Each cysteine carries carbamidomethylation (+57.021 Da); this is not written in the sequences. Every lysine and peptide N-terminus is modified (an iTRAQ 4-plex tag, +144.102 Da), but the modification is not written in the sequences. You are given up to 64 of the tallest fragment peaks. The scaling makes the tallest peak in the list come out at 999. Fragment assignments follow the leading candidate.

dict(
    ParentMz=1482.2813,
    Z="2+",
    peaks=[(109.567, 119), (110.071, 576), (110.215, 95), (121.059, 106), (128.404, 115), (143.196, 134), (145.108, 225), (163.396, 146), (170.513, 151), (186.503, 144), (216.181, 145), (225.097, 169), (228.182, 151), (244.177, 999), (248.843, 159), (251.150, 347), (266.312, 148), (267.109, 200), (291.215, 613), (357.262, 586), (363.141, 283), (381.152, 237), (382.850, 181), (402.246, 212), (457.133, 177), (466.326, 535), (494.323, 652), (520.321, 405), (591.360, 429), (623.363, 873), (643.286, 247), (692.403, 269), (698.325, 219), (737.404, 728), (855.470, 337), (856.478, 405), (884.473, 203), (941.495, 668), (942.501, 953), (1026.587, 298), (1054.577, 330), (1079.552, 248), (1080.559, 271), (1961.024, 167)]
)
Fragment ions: immonium H = 110.071, tag ion = 145.108, a_1 = 216.181, int HS = 225.097, b_1 = 244.177, int IH = 251.150, int HE = 267.109, y_1 = 291.215, b_2 = 357.262, int HEN-H2O = 363.141, int HEN = 381.152, y_2-NH3 = 402.246, a_3 = 466.326, b_3 = 494.323, y_3 = 520.321, y_4 = 591.360, b_4 = 623.363, y_5 = 692.403, b_5 = 737.404, y_6 = 855.470, a_6 = 856.478, b_6 = 884.473, b_7 = 941.495, y_7 = 942.501, a_8 = 1026.587, b_8 = 1054.577, y_8 = 1079.552, y_8 isotope = 1080.559
Plausible peptides:
#1 VIHENFGIVEGLMTTVHSYTATQK 99%
Elemental formula: C127[13C]6H211N33[15N]2O39S; Theoretical neutral mass: 2962.5466 Da; Mass error: +0.5 ppm; Intensity explained: 83%; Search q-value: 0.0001; Protein match: Glyceraldehyde-3-phosphate dehydrogenase, testis-specific (Gapdhs, Q64467); Location: 267-290; Protein's organism: Mus musculus; Precursor neutral mass: 2962.548 Da; Order not shown by the fragments: V9-V16, T22-Q23

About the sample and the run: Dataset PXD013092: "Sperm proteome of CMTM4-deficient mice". Sample source (organism): Mus musculus. Recorded for this sample: material: sperm; itraq mix: Cmtm4 knockout and wild type. Enzyme used for proteolysis: trypsin. Tandem mass spectra were obtained on Q Exactive.